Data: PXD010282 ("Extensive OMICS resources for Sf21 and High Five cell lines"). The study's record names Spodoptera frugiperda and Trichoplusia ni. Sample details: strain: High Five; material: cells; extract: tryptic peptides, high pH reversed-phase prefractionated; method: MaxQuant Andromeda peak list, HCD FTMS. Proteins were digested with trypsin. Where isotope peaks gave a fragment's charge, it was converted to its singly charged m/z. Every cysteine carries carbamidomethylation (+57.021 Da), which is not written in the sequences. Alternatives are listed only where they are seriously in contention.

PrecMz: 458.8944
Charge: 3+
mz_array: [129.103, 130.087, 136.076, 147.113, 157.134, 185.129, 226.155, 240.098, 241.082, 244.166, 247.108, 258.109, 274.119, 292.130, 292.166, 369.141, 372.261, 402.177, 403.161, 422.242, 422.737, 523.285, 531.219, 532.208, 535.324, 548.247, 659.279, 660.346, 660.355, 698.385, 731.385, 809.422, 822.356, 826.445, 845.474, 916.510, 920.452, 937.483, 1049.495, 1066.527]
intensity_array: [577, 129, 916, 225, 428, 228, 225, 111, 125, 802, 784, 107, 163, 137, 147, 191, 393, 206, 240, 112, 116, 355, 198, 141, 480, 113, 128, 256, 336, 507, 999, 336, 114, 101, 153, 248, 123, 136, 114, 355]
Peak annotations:
147.113 → y(1)+ +K
244.166 → y(2)+ +P
372.261 → y(3)+ +K
535.324 → y(4)+ +Y
698.385 → y(5)+ +Y
826.445 → y(6)+ +Q
292.130 → b(2)+ +QY
129.103 → y(1)-H2O+
130.087 → y(1)-NH3+
226.155 → y(2)-H2O+
809.422 → y(6)-NH3+
937.483 → y(7)-H2O+
1066.527 → y(8)-NH3+
274.119 → b(2)-H2O+
402.177 → b(3)-H2O+
403.161 → b(3)-NH3+
531.219 → b(4)-H2O+
532.208 → b(4)-NH3+
659.279 → b(5)-H2O+
240.098 → int(QE-H2O)
258.109 → int(QE)
292.166 → int(YK)
136.076 → immonium Y
Best candidate: QYQEQYYKPK
Match probability: 99%
Next best: none
Modifications: none
Molecular formula: C64H91N15O19
Explained intensity: 59%
Measured neutral mass: 1373.661 Da
Residues whose order the peaks leave open: Q1-Y2, Q3-E4